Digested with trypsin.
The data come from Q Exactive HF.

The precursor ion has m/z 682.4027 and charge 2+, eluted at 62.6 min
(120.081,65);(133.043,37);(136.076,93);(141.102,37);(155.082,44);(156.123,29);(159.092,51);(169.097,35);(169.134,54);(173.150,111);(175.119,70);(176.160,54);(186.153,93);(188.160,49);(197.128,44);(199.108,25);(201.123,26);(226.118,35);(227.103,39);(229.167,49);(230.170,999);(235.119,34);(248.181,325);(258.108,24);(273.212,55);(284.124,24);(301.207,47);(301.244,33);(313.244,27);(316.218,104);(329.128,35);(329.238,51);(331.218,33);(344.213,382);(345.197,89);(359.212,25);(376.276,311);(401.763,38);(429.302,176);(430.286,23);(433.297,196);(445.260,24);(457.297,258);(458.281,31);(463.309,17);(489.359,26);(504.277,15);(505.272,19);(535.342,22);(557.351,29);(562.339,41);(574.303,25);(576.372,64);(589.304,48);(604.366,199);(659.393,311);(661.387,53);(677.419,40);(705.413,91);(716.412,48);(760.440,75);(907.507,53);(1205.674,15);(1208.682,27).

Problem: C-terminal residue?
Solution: K (lysine).

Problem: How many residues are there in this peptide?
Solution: 8 residues in total.

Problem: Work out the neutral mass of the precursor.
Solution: Take the m/z, subtract 1.00728, multiply what remains by 2, and you get 1362.791 Da.

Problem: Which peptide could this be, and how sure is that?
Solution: [TMT6plex]-NLFTPEGK[TMT6plex]
Reliability: near certain

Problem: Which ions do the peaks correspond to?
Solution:
120.081 → F immonium
199.108 → internal TP
227.103 → internal PE
230.170 → tag ion
284.124 → internal PEG
316.218 → a1
344.213 → b1
376.276 → y1
429.302 → a2
433.297 → y2
457.297 → b2
562.339 → y3
576.372 → a3
604.366 → b3
659.393 → y4
677.419 → a4
705.413 → b4
760.440 → y5
907.507 → y6

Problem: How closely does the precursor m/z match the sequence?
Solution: A theoretical m/z of 682.4029 puts the error at -0.3 ppm.

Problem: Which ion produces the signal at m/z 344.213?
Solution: The signal at m/z 344.213 is annotated b1: the first residue (N), charge 1+.